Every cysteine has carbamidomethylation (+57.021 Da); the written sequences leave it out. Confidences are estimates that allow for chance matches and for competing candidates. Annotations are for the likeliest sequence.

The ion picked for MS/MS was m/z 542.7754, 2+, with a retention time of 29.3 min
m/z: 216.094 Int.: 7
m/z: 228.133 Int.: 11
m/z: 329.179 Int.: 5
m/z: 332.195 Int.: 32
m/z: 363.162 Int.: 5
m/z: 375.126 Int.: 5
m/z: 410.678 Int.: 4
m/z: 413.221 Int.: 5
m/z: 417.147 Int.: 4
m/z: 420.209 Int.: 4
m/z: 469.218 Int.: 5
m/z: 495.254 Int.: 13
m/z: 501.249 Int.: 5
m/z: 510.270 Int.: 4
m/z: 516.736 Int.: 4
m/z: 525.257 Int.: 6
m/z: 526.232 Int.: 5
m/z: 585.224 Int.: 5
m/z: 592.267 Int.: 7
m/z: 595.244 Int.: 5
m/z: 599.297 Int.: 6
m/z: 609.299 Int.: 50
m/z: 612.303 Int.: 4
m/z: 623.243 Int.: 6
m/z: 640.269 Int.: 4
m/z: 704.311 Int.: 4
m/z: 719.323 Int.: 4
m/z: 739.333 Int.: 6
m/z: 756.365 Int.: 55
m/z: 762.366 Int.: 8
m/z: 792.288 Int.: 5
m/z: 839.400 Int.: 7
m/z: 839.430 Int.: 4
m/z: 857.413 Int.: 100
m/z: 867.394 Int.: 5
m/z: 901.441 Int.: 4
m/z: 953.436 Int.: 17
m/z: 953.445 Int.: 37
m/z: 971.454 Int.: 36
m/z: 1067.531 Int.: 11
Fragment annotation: 332.195 (y(3) +NAK), 495.254 (y(4) +Y), 609.299 (y(5) +N), 756.365 (y(6) +F), 857.413 (y(7) +T), 971.454 (y(8) +N), 228.133 (b(2) +LN), 329.179 (b(3) +T), 867.394 (b(7)), 592.267 (y(5)-NH3), 739.333 (y(6)-NH3), 839.400 (y(7)-H2O), 420.209 (y(7)-H2O²⁺), 953.445 (y(8)-H2O), 363.162 (internal NTF)
Candidate sequences:
- LNTFNYNAK [99%]
PTMs: none; Elemental formula: C49H73N13O15; Monoisotopic mass: 1083.5349 Da; Mass error: +1.2 ppm; Matched intensity: 72%; Observed mass: 1083.536 Da

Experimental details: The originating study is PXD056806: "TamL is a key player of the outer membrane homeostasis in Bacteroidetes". Taxon: Flavobacterium johnsoniae. Experimental condition: medium: CYE medium. Digestion was done with trypsin. Spectrometer: timsTOF Pro.